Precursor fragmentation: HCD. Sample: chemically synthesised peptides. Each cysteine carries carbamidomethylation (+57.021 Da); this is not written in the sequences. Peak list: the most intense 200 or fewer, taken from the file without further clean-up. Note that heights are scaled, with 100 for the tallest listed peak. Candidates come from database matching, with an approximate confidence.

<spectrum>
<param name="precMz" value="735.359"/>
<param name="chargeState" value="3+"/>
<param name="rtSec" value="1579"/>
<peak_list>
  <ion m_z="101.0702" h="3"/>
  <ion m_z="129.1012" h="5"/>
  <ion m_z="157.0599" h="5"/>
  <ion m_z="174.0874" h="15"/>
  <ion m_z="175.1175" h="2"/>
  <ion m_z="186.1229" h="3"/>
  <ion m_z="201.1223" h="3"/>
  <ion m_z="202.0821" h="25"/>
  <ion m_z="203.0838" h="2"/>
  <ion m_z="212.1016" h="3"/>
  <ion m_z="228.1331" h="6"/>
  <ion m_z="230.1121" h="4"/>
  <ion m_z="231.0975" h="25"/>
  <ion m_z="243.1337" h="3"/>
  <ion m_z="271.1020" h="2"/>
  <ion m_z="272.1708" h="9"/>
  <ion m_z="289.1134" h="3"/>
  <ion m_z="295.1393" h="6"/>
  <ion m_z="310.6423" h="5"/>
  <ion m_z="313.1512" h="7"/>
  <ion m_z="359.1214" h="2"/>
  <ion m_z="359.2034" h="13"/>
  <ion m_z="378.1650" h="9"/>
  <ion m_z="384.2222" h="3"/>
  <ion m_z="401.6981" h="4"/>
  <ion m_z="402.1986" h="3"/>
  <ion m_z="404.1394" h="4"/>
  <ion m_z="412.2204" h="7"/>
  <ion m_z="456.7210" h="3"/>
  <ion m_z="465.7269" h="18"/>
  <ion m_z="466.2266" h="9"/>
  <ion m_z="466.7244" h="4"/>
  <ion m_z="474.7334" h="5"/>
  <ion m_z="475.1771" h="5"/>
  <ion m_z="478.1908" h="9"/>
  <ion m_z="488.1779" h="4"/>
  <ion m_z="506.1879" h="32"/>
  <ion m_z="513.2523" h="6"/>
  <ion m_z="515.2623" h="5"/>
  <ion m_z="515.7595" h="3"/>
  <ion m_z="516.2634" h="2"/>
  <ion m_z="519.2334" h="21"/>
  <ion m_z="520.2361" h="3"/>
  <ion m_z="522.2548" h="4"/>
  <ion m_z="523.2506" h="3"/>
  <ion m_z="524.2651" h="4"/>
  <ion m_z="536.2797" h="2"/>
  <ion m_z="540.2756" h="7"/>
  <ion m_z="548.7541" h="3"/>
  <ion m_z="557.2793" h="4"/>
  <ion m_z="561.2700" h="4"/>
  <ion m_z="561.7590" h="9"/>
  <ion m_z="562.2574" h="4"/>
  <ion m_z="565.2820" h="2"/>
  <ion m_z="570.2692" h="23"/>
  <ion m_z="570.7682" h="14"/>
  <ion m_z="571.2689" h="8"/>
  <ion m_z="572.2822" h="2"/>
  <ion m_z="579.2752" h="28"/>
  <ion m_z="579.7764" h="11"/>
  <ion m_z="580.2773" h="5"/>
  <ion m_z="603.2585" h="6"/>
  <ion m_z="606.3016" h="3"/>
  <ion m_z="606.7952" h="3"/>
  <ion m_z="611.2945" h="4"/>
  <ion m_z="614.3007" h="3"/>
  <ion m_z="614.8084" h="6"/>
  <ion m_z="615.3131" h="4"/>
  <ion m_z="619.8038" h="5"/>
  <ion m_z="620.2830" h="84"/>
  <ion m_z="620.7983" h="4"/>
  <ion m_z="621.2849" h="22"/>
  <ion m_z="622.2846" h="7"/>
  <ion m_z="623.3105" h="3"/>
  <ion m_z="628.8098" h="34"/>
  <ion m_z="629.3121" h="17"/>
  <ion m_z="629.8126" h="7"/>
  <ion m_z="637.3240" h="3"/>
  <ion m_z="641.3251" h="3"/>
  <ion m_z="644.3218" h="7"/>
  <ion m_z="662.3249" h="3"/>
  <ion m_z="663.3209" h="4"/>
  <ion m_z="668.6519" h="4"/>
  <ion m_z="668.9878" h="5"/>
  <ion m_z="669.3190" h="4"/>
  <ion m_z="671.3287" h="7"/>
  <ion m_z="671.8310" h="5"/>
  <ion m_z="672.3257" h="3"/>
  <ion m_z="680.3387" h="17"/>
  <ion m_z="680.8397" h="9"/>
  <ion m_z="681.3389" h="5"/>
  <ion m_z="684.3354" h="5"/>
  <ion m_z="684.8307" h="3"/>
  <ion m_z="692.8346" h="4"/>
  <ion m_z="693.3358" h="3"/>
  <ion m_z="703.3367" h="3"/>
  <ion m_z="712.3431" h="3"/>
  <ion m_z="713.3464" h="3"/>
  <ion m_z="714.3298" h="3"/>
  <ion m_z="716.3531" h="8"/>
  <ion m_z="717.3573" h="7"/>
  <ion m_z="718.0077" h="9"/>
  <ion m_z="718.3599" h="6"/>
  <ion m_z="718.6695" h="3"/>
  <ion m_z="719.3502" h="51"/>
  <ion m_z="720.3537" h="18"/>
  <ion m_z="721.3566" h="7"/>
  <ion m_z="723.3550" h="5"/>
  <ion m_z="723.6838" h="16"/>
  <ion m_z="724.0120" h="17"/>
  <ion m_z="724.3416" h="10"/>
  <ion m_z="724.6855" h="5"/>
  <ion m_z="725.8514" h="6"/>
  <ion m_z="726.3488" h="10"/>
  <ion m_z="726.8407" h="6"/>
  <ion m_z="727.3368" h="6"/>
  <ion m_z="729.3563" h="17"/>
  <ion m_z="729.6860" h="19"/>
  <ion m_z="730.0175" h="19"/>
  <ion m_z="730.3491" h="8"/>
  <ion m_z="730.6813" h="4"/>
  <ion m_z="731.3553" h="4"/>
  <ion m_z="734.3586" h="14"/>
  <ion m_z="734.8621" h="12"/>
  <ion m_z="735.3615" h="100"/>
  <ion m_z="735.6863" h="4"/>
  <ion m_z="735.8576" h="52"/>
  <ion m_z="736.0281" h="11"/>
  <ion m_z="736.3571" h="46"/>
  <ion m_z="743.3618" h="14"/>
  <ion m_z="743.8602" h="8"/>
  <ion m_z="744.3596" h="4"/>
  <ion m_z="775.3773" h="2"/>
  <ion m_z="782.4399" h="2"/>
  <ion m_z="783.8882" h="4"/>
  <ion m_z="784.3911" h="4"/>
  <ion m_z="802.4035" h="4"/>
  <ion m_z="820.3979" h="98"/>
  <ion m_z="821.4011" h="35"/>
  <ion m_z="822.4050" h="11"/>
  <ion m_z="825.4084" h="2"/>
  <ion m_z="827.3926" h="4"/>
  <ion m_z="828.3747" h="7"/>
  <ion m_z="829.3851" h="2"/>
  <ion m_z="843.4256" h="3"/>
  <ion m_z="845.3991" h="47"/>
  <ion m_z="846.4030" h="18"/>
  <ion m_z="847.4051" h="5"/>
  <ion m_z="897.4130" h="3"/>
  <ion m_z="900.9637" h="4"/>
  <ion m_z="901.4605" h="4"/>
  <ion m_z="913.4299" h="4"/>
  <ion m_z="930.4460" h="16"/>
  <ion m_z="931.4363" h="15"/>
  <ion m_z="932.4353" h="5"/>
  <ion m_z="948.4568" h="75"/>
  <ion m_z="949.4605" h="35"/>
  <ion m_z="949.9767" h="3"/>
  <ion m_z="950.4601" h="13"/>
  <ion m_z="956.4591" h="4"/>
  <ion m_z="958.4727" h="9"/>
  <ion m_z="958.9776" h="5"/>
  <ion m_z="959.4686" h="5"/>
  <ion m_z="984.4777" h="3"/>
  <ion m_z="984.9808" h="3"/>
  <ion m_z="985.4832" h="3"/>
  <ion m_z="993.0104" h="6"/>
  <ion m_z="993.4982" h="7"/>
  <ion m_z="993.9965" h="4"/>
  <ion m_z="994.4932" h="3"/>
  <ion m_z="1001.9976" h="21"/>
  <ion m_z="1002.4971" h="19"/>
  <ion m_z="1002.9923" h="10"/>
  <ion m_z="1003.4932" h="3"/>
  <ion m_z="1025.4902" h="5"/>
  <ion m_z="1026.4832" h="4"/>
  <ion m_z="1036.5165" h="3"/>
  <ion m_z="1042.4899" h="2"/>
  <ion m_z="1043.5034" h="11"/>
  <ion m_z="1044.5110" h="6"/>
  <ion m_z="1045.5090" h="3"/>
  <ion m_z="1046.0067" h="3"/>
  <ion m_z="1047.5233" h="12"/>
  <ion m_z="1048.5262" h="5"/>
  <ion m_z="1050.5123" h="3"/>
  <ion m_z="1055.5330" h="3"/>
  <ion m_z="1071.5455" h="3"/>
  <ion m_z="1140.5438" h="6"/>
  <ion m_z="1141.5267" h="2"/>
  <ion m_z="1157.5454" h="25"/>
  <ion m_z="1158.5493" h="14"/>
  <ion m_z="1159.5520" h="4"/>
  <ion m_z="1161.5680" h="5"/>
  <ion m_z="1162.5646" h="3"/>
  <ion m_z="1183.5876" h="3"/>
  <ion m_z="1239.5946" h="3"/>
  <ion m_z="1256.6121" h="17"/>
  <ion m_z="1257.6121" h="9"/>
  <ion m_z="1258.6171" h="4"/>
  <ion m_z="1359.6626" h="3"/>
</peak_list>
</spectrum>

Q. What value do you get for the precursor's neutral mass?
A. That works out to 2203.055 Da: (m/z − 1.00728) × 3.

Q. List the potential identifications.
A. NSSDAKLEPTNVQTVTCSPR [near certain, 99%]

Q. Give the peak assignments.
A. Q immonium 101.0702, a(2)+ 174.0874, y(1)+ 175.1175, int(TV) 201.1223, b(2)+ 202.0821, b(2)+ iso1 203.0838, int(QT-H2O) 212.1016, int(VQ) 228.1331, int(QT) 230.1121, int(LE) 243.1337, b(3)-H2O+ 271.1020, y(2)+ 272.1708, b(3)+ 289.1134, int(PTN-H2O) 295.1393, y(5)++ 310.6423, int(PTN) 313.1512, y(3)+ 359.2034, y(7)-H2O++ 401.6981, int(SDAK) 402.1986, b(4)+ 404.1394, int(PTNV) 412.2204, y(8)-H2O++ 465.7269, y(8)-H2O++ iso1 466.2266, y(8)-H2O++ iso2 466.7244, y(8)++ 474.7334, b(5)+ 475.1771, b(10)-H2O++ 513.2523, y(9)-H2O++ 515.2623, y(9)-H2O++ iso1 515.7595, y(9)-H2O++ iso2 516.2634, y(4)+ 519.2334, y(4)+ iso1 520.2361, b(10)++ 522.2548, y(9)++ 524.2651, int(PTNVQ) 540.2756, b(11)-H2O++ 570.2692, b(11)-H2O++ iso1 570.7682, b(11)-H2O++ iso2 571.2689, y(10)-H2O++ 572.2822, b(11)++ 579.2752, b(11)++ iso1 579.7764, b(11)++ iso2 580.2773, y(5)-NH3+ 603.2585, b(12)-H2O++ 619.8038, y(5)+ 620.2830, y(5)+ iso1 621.2849, y(5)+ iso2 622.2846, b(12)++ 628.8098, b(12)++ iso1 629.3121, b(12)++ iso2 629.8126, int(PTNVQT) 641.3251, y(12)-H2O++ 671.3287, y(12)-H2O++ iso1 671.8310, y(12)++ 680.3387, y(12)++ iso1 680.8397, y(12)++ iso2 681.3389, b(13)++ 692.8346, b(13)++ iso1 693.3358, b(7)+ 716.3531, b(7)+ iso1 717.3573, b(7)+ iso2 718.3599, y(6)+ 719.3502, y(6)+ iso1 720.3537, y(6)+ iso2 721.3566, parent-H2O+++ 729.3563, parent-H2O+++ iso1 729.6860, parent-H2O+++ iso2 730.0175, parent-H2O+++ iso3 730.3491, parent+++ 735.3615, b(14)++ 743.3618, b(14)++ iso1 743.8602, b(14)++ iso2 744.3596, b(15)-H2O++ 783.8882, b(15)-H2O++ iso1 784.3911, y(7)+ 820.3979, y(7)+ iso1 821.4011, y(7)+ iso2 822.4050, b(8)-H2O+ 827.3926, b(8)-NH3+ 828.3747, b(8)-NH3+ iso1 829.3851, b(16)++ 843.4256, b(8)+ 845.3991, b(8)+ iso1 846.4030, b(8)+ iso2 847.4051, y(16)++ 900.9637, y(16)++ iso1 901.4605, y(8)-H2O+ 930.4460, y(8)-NH3+ 931.4363, y(8)-NH3+ iso1 932.4353, y(8)+ 948.4568, y(8)+ iso1 949.4605, y(17)-NH3++ 949.9767, y(8)+ iso2 950.4601, y(17)++ 958.4727, y(17)++ iso1 958.9776, y(18)++ 1001.9976, y(18)++ iso1 1002.4971, y(18)++ iso2 1002.9923, y(18)++ iso3 1003.4932, b(10)-H2O+ 1025.4902, y(19)-H2O++ 1036.5165, b(10)+ 1043.5034, b(10)+ iso1 1044.5110, b(10)+ iso2 1045.5090, y(9)+ 1047.5233, y(9)+ iso1 1048.5262, b(11)+ 1157.5454, b(11)+ iso1 1158.5493, b(11)+ iso2 1159.5520, y(10)+ 1161.5680, y(10)+ iso1 1162.5646, b(12)-NH3+ 1239.5946, b(12)+ 1256.6121, b(12)+ iso1 1257.6121, b(12)+ iso2 1258.6171, y(12)+ 1359.6626

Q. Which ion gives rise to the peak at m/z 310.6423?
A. Peak m/z 310.6423 -> y(5)++: the last 5 residues (TCSPR), charge 2+.